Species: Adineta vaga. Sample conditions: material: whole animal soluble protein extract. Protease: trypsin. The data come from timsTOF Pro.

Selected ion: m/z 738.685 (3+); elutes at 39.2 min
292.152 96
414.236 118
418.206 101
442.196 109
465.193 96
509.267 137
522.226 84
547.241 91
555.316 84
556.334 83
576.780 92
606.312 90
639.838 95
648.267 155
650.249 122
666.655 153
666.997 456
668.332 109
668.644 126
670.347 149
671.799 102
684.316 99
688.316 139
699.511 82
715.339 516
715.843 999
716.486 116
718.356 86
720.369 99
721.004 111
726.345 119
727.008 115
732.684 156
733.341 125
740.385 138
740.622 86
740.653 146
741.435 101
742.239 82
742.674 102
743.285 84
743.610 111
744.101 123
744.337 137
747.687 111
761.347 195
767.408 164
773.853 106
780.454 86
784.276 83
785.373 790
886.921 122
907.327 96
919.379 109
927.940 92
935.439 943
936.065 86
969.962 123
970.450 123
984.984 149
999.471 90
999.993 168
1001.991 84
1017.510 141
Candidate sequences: {"SEKPIDDPEWQKLPC[Carbamidomethyl]DEK": 0.99}
Share of listed intensity explained: 36%; Measured neutral mass: 2213.033 Da; Order not shown by the fragments: S1-E2, P8-W10, Q11-K12, P14-D16, E17-K18
Fragment annotation:
ion	m/z
b5	555.316
y5	648.267
b6	670.347
y11²⁺	715.339
b12-H2O²⁺	718.356
prec-H2O³⁺	732.684
y6-NH3	744.337
y6	761.347
b7	785.373
y14²⁺	886.921
y15²⁺	935.439
b16²⁺	969.962
y16²⁺	999.471
y8	1017.510